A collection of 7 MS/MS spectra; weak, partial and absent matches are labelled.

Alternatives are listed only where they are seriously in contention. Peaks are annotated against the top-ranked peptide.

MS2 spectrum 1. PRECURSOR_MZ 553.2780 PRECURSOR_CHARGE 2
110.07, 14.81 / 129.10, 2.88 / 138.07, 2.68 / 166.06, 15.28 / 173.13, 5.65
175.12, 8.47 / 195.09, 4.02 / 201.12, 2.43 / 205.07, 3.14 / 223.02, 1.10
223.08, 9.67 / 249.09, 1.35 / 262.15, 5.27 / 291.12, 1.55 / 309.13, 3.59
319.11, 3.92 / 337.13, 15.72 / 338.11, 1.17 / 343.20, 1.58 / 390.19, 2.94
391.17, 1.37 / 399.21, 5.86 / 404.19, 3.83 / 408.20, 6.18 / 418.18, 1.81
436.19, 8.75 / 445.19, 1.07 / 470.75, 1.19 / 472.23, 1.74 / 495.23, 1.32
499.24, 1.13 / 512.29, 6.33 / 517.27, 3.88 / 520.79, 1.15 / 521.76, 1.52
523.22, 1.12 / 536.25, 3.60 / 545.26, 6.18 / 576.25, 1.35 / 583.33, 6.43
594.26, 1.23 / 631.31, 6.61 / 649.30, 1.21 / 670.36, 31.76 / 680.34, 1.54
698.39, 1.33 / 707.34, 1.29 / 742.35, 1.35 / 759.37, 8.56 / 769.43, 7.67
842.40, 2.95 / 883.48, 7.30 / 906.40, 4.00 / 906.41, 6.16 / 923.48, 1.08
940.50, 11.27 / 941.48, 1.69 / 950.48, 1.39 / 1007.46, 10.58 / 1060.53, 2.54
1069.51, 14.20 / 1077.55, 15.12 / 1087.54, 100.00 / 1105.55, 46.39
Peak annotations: y1 +R at 175.12, y2 +S at 262.15, y3 +H at 399.21, y4 +L at 512.29, y5 +A at 583.33, y6 +S at 670.36, y7 +V at 769.43, y8 +N at 883.48, y9 +G at 940.50, y9(2+) at 470.75, b1 +(+27.99)-H at 166.06, b2 +G at 223.08, b3 +N at 337.13, b4 +V at 436.19, b5 +S at 523.22, b6 +A at 594.26, b7 +L at 707.34, y9-17 at 923.48, b2-18 at 205.07, b3-18 at 319.11, b4-18 at 418.18, b6-18 at 576.25, a1 at 138.07, a2 at 195.09, a3 at 309.13, a4 at 408.20, a5 at 495.23, p at 1105.55, imm(H) at 110.07
Potential peptides:
1) (+27.99)-HGNVSALHSR, 85%
2) something unlisted, 15%
Mass error: -0.9 ppm
Order not fixed by the main ion series: none

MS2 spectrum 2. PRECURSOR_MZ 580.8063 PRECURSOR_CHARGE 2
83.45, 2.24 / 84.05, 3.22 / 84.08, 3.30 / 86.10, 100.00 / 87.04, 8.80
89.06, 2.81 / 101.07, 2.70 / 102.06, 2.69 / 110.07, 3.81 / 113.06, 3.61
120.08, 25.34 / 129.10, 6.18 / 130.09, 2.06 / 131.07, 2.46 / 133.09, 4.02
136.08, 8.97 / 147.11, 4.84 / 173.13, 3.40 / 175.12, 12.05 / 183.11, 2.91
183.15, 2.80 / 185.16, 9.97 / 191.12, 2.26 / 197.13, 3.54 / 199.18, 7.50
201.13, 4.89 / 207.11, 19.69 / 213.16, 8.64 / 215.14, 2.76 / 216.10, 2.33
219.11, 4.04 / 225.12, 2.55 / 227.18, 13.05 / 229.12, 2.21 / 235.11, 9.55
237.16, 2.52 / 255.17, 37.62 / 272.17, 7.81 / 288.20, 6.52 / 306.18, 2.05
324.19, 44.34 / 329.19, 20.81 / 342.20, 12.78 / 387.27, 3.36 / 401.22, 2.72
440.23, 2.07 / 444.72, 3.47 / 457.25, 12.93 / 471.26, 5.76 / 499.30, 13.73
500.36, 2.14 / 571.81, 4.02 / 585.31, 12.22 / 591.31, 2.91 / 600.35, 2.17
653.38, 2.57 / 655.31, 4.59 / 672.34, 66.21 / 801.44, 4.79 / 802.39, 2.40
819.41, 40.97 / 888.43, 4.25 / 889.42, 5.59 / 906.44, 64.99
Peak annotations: y1 +R at 175.12, y2 +P at 272.17, y3 +G at 329.19, y4 +Q at 457.25, y5 +Q at 585.31, y6 +S at 672.34, y7 +F at 819.41, y8 +S at 906.44, b2 +(+27.99)-II at 255.17, b3 +S at 342.20, y4-17 at 440.23, y6-17 at 655.31, y7-17 at 802.39, y8-18 at 888.43, y8-17 at 889.42, y8-18(2+) at 444.72, b2-18 at 237.16, b3-18 at 324.19, b4-18 at 471.26, a2 at 227.18, p-18(2+) at 571.81, int(IS-28) at 173.13, int(IS-18) at 183.11, int(IS) at 201.13, int(SF-28) at 207.11, int(SQ) at 216.10, int(SF) at 235.11, imm(Q-17) at 84.05, imm(L/I) at 86.10, imm(Q) at 101.07, imm(F) at 120.08
Potential peptides:
1) (+27.99)-IISFSQQGPR, 80%
2) something unlisted, 20%

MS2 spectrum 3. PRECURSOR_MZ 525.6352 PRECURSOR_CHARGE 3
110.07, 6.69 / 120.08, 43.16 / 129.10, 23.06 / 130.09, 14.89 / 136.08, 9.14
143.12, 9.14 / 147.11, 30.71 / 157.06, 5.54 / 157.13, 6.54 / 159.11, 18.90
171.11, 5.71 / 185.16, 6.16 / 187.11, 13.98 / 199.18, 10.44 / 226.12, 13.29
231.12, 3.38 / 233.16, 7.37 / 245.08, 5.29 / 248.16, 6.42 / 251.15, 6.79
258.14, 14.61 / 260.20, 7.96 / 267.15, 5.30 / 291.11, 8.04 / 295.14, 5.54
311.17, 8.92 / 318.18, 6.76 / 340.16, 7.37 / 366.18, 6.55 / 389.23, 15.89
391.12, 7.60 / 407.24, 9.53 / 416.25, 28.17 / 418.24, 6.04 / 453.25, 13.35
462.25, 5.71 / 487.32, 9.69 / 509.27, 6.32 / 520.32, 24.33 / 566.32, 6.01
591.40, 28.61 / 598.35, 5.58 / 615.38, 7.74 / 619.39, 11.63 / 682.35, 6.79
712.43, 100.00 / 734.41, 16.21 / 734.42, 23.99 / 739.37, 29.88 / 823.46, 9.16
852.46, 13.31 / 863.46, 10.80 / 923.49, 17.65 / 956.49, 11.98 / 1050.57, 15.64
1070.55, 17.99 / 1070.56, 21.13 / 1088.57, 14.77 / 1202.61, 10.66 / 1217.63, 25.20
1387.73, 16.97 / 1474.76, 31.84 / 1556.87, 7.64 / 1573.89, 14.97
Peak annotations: y1 +K at 147.11, y2 +I at 260.20, y4 +NL at 487.32, y5 +Q at 615.38, y6 +P at 712.43, y8 +DE at 956.49, b3 +(+27.99)-LKH at 407.24, b4 +L at 520.32, b5 +V at 619.39, b6 +D at 734.42, b7 +E at 863.46, b9 +PQ at 1088.57, b10 +N at 1202.61, y1-18 at 129.10, y1-17 at 130.09, y5-17 at 598.35, y7-18 at 823.46, b3-18 at 389.23, b9-18 at 1070.56, a5 at 591.40, int(PQN) at 340.16, int(PQNLI) at 566.32, imm(H) at 110.07
Potential peptides:
1) (+27.99)-LKHLVDEPQNLIK, 80%
2) LK(+27.99)HLVDEPQNLIK, 5%
3) something unlisted, 15%
These differ only in where the modification sits.

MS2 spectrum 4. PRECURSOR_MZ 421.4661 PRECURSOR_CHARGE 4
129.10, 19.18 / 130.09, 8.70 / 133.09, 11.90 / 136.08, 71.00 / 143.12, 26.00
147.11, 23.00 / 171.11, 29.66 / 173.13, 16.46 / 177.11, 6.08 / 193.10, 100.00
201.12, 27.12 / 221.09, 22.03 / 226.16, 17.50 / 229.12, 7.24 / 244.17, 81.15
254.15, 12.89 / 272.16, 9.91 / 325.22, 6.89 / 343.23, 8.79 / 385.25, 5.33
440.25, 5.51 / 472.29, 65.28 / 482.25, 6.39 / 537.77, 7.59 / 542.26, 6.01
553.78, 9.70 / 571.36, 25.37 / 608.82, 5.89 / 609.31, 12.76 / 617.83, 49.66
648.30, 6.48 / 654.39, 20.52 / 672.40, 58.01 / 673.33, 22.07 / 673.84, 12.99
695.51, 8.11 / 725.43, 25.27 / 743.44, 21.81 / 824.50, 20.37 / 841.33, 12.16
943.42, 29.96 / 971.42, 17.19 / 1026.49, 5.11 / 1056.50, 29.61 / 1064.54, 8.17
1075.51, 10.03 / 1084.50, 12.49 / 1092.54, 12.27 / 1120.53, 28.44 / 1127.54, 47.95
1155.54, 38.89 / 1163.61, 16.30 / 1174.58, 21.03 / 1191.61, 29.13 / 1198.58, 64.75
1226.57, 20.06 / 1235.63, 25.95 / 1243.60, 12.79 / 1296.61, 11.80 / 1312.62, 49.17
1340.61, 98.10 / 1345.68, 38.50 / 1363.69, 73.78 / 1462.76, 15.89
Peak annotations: none made
Potential peptides: unknown

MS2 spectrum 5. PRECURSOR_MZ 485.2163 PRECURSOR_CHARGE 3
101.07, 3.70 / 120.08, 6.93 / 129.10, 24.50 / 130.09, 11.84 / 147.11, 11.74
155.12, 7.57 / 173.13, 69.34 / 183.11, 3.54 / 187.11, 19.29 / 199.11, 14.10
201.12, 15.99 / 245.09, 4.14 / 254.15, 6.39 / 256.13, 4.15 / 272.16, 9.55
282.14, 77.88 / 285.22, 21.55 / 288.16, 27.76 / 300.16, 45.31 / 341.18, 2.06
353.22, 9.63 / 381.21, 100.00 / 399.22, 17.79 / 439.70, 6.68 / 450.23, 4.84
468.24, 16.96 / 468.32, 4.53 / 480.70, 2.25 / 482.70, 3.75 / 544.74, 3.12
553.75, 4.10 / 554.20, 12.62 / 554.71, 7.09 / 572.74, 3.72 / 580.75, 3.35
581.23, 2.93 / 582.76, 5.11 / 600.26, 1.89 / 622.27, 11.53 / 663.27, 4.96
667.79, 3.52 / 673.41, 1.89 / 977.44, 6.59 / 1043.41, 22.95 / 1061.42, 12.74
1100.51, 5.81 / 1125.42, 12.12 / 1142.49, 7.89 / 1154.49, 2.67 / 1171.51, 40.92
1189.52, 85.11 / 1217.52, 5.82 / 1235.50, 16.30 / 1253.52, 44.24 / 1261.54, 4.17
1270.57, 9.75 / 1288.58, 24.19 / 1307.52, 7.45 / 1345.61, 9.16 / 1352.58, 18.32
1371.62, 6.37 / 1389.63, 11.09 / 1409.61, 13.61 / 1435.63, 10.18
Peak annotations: none made
Potential peptides: unidentified

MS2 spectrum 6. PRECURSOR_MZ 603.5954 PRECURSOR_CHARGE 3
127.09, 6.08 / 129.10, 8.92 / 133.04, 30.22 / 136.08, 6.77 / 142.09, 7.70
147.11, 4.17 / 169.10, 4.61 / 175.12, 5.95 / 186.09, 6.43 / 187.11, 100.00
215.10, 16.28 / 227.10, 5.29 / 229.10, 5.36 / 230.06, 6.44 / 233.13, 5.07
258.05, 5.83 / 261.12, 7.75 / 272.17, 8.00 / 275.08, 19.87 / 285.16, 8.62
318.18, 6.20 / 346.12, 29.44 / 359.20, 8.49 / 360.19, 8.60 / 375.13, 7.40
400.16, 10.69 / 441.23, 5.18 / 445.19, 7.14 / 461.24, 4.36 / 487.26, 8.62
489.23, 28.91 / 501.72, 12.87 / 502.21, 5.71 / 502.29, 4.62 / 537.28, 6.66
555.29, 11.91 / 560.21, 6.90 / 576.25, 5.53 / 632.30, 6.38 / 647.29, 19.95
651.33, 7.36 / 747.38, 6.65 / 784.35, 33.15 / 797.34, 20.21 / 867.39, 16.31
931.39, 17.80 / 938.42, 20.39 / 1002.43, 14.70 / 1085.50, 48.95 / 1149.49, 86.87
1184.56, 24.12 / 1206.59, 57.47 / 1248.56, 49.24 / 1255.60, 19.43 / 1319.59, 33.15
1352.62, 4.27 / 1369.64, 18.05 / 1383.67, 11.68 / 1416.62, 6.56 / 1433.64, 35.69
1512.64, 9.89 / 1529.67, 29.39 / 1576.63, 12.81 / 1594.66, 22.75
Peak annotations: y1 +R at 175.12, y2 +P at 272.17, y3 +S at 359.20, y4 +Q at 487.26, y5 +C(+57.02) at 647.29, y6 +H at 784.35, y7 +M(+15.99) at 931.39, y8 +A at 1002.43, y8(2+) at 501.72, y9 +F at 1149.49, y10 +V at 1248.56, y11 +A at 1319.59, y12 +N at 1433.64, y13(2+) +C(+57.02) at 797.34, b2 +DV at 215.10, b3 +C(+57.02) at 375.13, b5 +NA at 560.21, y7-64 at 867.39, y8-64 at 938.42, y9-64 at 1085.50, y10-64 at 1184.56, y11-64 at 1255.60, y12-64 at 1369.64, y12-17 at 1416.62, y13-64 at 1529.67, y13-17 at 1576.63, a2 at 187.11, int(NA) at 186.09, int(C(+57.02)N) at 275.08, int(NAV) at 285.16, int(AVF) at 318.18, int(C(+57.02)NA) at 346.12, int(VC(+57.02)NA) at 445.19, imm(C(cam)) at 133.04
Potential peptides:
1) DVC(+57.02)NAVFAM(+15.99)HC(+57.02)QSPR via the M+1 peak, 99%
Order not fixed by the main ion series: D1-V2

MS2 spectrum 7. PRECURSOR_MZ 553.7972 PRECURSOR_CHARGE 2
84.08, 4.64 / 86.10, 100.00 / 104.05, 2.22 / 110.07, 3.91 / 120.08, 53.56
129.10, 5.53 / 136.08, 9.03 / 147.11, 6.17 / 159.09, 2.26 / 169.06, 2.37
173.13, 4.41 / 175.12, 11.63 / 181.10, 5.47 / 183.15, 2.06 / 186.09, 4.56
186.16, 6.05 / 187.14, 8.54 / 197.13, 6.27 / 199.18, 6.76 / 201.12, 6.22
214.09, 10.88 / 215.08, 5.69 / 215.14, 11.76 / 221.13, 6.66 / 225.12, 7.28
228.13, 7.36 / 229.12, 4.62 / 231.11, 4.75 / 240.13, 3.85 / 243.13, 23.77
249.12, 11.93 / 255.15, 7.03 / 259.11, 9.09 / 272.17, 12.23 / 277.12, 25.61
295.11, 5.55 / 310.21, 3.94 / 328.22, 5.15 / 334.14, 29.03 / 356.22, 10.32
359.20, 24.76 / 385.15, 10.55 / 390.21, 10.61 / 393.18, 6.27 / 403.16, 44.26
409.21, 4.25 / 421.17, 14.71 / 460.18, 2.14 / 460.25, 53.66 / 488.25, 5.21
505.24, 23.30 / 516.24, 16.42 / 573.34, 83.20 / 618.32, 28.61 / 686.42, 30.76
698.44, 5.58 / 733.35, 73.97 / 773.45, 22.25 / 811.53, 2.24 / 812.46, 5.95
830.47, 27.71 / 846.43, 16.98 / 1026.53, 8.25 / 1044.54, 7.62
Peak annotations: y1 +R at 175.12, y2 +P at 272.17, y3 +S at 359.20, y4 +T at 460.25, y5 +I at 573.34, y6 +I at 686.42, y7 +S at 773.45, y8 +G at 830.47, b2 +(+27.99)-TF at 277.12, b3 +G at 334.14, b4 +S at 421.17, y2-17 at 255.15, y8-18 at 812.46, b2-18 at 259.11, b4-18 at 403.16, b5-18 at 516.24, a2 at 249.12, a4 at 393.18, int(SI-28) at 173.13, int(IT-28) at 187.14, int(IT-18) at 197.13, int(SI) at 201.12, int(IT) at 215.14, int(IIT-18) at 310.21, int(IIT) at 328.22, imm(L/I) at 86.10, imm(F) at 120.08
Potential peptides:
1) (+27.99)-TFGSIITSPR, 85%
2) T(+27.99)FGSIITSPR, 5%
These differ only in where the modification sits.
Mass error: +2.8 ppm
Order not fixed by the main ion series: T1-F2

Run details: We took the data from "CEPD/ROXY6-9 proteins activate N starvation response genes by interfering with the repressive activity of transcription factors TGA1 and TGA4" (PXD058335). Species: Arabidopsis thaliana. Protein digestion was performed with trypsin. Instrument for these spectra: Q Exactive HF. Multiply charged fragments may be listed at their singly charged m/z, since the data were charge-deconvoluted.